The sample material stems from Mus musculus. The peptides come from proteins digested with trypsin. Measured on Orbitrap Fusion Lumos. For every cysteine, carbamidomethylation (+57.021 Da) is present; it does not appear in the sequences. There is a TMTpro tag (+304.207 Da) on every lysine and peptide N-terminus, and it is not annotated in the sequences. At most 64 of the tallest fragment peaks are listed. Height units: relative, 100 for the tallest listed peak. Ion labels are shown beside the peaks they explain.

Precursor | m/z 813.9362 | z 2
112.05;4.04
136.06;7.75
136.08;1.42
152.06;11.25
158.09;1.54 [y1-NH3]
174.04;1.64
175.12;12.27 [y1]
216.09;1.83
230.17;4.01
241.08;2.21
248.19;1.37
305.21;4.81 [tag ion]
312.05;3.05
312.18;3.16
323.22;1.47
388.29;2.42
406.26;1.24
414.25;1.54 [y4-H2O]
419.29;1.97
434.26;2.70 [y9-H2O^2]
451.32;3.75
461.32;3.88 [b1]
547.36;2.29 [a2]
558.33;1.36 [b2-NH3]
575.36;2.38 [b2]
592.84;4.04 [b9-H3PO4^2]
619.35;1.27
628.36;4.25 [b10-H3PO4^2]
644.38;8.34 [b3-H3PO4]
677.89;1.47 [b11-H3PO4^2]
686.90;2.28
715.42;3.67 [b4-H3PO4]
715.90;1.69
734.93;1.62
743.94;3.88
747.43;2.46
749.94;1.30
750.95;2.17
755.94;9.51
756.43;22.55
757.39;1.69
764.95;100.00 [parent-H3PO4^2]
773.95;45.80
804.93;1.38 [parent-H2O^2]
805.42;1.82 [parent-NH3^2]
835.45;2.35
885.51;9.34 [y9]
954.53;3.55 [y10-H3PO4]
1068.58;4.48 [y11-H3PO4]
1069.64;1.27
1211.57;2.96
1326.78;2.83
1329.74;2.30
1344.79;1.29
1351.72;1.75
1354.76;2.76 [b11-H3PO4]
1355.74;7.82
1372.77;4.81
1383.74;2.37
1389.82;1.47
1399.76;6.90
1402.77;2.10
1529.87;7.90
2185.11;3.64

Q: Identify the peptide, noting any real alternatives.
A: RNS[Phospho]APVSVSAVR
Confidence: 0.98
Close rivals: none